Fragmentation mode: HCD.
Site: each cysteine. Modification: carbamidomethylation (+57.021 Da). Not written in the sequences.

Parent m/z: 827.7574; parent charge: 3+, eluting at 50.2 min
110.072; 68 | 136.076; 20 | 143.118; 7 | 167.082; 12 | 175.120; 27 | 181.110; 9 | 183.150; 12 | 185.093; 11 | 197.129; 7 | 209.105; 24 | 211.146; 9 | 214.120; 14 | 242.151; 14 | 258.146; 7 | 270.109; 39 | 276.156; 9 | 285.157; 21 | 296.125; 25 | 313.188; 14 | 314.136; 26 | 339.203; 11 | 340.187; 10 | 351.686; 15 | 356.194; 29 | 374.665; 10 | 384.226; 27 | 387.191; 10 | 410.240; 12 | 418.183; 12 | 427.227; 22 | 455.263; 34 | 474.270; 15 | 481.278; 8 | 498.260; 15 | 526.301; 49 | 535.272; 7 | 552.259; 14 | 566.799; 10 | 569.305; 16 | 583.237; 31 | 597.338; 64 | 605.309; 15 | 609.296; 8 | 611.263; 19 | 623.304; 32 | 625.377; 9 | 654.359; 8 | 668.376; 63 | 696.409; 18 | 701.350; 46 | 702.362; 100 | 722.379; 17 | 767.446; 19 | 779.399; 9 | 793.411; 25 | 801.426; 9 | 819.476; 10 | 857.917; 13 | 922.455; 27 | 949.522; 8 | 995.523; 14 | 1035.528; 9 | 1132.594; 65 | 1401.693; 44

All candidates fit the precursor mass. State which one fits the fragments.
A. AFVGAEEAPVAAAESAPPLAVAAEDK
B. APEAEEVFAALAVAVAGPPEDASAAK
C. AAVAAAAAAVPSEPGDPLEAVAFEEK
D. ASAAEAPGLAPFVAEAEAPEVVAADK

C = AAVAAAAAAVPSEPGDPLEAVAFEEK. Count the b and y ions that match: 0 for A, 0 for B, 19 for C and 0 for D.

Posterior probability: 99%
Fragment assignments: 167.08 internal-PS-H2O | 183.15 internal-PL-CO | 185.09 internal-PS | 197.13 internal-VP | 211.15 internal-PL | 214.12 internal-AAA | 242.15 b3 | 258.15 y2-H2O | 270.11 internal-PGD | 276.16 y2 | 285.16 internal-AAAA | 296.13 internal-PSE-H2O | 313.19 b4 | 314.14 internal-PSE | 339.20 internal-AAVP | 340.19 internal-PLE | 384.23 b5 | 387.19 y3-H2O | 455.26 b6 | 526.30 b7 | 566.80 y10 2+ | 583.24 internal-PSEPGD | 597.34 b8 | 623.30 y5 | 668.38 b9 | 701.35 y13 2+ | 722.38 y6 | 767.45 b10 | 793.41 y7 | 857.92 y16 2+ | 922.46 y8 | 1035.53 y9 | 1132.59 y10 | 1401.69 y13